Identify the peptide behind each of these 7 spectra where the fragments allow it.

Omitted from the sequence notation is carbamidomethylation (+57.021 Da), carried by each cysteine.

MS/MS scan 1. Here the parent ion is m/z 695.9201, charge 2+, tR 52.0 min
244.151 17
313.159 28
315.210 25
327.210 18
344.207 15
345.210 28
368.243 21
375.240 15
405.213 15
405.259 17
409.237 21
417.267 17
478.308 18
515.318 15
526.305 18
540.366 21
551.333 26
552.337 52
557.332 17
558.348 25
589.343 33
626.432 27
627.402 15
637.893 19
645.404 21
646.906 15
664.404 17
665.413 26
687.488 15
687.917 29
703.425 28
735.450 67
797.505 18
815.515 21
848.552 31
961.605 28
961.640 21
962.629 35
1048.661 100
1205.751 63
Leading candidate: VSGVSLLALFKEK
Chance of being right: 90%
PTMs: none | Bonds covered: 6 of 12 | Order not fixed by the main ion series: V1-V4, F10-K11, E12-K13
Peak assignments: 551.333 [y4]; 664.404 [y5]; 735.450 [y6]; 961.605 [y8]; 1048.661 [y9]; 558.348 [b11^2+]; 405.213 [int(FKE)]

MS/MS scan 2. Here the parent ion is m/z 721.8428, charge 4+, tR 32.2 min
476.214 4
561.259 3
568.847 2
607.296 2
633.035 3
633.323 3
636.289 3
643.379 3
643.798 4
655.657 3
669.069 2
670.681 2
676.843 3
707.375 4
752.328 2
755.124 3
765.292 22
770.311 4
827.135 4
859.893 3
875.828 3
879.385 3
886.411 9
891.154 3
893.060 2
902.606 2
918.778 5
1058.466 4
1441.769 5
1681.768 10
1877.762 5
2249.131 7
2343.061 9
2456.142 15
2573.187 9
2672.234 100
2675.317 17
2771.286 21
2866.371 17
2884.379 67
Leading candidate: LVTDLTKVHKECCHGDLLECADDR
Chance of being right: 90%
PTMs: only the fixed ones | Bonds covered: 9 of 23 | Order not fixed by the main ion series: T3-D4, K7-H9, K10-L18, A21-R24
Peak assignments: 476.214 [y4]; 765.292 [y6]; 1877.762 [y15]; 2343.061 [y19]; 2456.142 [y20]; 2672.234 [y22]; 2771.286 [y23]; 643.379 [b6]; 707.375 [b18^3+]; 2249.131 [b19]; 2884.379 [precursor]

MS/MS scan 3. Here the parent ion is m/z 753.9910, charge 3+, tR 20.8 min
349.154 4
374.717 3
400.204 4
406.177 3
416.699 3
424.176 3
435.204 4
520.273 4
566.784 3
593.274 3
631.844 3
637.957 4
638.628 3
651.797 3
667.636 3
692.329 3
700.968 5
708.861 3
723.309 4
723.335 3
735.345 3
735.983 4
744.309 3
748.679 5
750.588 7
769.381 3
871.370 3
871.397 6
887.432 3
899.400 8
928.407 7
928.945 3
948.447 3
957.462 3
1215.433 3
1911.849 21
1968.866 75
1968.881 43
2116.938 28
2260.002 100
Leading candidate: GSFGGGGGGGGRVGEDECFKCGR
Chance of being right: 60%
Peak assignments: 520.273 [y4]; 899.400 [y17^2+]; 1911.849 [y19]; 1968.866 [y20]; 349.154 [b4]; 406.177 [b5]; 2260.002 [precursor]

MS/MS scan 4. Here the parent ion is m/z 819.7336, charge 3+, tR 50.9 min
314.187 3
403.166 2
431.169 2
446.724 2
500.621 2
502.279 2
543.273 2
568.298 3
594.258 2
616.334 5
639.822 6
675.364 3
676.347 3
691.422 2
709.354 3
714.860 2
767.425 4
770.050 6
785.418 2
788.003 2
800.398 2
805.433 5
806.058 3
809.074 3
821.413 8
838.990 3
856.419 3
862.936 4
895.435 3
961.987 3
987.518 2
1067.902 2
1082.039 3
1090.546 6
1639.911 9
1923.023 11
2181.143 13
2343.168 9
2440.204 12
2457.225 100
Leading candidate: NYQEAKDAFLGSFLYEYSRR
Chance of being right: 60%
Peak assignments: 961.987 [y16^2+]; 1090.546 [y18^2+]; 2343.168 [y19]; 1082.039 [y18-NH3^2+]

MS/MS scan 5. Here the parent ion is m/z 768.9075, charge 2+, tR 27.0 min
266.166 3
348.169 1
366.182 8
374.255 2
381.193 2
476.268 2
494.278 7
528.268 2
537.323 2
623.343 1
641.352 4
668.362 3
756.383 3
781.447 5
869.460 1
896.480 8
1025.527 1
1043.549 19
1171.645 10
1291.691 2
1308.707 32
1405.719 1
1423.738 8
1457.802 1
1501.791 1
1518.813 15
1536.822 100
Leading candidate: IDHKFDLMYAKR
Chance of being right: 99%
PTMs: none | Bonds covered: 9 of 11 | Order not fixed by the main ion series: A10-R12
Peak assignments: 374.255 [y3]; 537.323 [y4]; 668.362 [y5]; 781.447 [y6]; 896.480 [y7]; 1043.549 [y8]; 1171.645 [y9]; 1308.707 [y10]; 1423.738 [y11]; 366.182 [b3]; 494.278 [b4]; 641.352 [b5]; 756.383 [b6]; 869.460 [b7]; 1025.527 [y8-H2O]; 1291.691 [y10-NH3]; 1405.719 [y11-H2O]; 348.169 [b3-H2O]; 476.268 [b4-H2O]; 623.343 [b5-H2O]; 1536.822 [precursor]; 266.166 [int(HK)]; 381.193 [int(DHK)]; 528.268 [int(DHKF)]

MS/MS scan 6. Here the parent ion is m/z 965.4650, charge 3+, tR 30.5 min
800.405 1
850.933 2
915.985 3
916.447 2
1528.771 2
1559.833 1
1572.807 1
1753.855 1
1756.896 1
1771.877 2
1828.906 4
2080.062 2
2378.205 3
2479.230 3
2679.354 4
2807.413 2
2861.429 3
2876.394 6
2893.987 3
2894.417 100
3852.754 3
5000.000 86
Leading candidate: SQAETGEIKGHYLNATAGTCEEMIKR
Chance of being right: 30%
Not ruled out: SQAETGEIKGHYLNATAGTCEEMLKR (prob. 30%)
Peak assignments, taking the likeliest candidate: 2378.205 [y21]; 2479.230 [y22]; 2679.354 [y24]; 2807.413 [y25]; 1528.771 [b14]; 800.405 [b15^2+]; 850.933 [b16^2+]; 1771.877 [b17]; 1828.906 [b18]; 1753.855 [b17-H2O]; 2894.417 [precursor]

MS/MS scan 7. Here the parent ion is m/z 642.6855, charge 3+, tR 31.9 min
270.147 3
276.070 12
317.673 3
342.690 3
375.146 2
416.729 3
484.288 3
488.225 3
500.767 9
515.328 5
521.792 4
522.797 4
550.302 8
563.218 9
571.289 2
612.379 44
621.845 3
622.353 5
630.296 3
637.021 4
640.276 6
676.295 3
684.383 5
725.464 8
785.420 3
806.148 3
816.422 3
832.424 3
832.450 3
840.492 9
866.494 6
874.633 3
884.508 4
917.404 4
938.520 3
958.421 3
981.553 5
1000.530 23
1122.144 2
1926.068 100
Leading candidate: IGRIEDVTPIPTDSTRR
Chance of being right: 90%
PTMs: none | Bonds covered: 5 of 16 | Order not fixed by the main ion series: I1-D6, V7-T8, P11-T12, D13-R17
Peak assignments: 317.673 [y5^2+]; 832.424 [y7]; 521.792 [y9^2+]; 621.845 [y11^2+]; 684.383 [b6]; 342.690 [b6^2+]; 884.508 [b8]; 981.553 [b9]; 866.494 [b8-H2O]; 637.021 [precursor-NH3^3+]; 1926.068 [precursor]; 622.353 [y11^2+ 13C]

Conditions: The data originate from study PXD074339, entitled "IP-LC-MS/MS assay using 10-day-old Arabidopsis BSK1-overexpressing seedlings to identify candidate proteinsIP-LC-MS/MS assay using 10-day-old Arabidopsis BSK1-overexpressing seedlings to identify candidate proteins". This one is from Arabidopsis thaliana. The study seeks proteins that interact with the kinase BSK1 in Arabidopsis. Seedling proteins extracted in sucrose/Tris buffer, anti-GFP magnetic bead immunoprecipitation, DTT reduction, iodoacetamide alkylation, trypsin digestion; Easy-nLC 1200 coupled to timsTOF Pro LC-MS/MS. Conditions of this sample: material: seedlings; time: 10 days; extract: anti-GFP immunoprecipitation. For digestion, trypsin was used. The spectra come from timsTOF Pro, and fragmentation was by CID.